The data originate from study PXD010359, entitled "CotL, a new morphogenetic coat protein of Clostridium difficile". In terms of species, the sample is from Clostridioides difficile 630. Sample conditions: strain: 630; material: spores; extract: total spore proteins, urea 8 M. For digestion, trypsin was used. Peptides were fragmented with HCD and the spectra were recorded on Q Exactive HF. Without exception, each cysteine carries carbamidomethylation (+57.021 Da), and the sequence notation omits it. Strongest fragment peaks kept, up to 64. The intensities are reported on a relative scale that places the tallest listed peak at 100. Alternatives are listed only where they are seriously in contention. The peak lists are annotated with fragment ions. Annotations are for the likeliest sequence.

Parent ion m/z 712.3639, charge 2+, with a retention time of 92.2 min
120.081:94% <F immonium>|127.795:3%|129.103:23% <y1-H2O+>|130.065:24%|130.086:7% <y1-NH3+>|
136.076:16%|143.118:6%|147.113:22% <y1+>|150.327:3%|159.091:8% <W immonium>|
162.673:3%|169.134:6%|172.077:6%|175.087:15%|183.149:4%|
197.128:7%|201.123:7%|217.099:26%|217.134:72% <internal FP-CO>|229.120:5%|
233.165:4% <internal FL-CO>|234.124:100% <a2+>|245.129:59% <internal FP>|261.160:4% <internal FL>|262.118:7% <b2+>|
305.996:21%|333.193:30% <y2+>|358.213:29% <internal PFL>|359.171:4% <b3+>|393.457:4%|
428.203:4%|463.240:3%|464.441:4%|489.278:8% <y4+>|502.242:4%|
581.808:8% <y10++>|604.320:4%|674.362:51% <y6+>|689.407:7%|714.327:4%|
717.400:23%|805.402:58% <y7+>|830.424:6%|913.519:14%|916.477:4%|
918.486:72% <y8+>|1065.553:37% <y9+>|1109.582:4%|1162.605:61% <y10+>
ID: NFPFLMGQGVWK
Confidence: 99%
Chemical formula: C69H98N16O15S | Calculated monoisotopic mass: 1422.7118 Da | Precursor error: +1.0 ppm | Intensity explained: 76% | Bonds covered: 8 of 11 | Observed mass: 1422.713 Da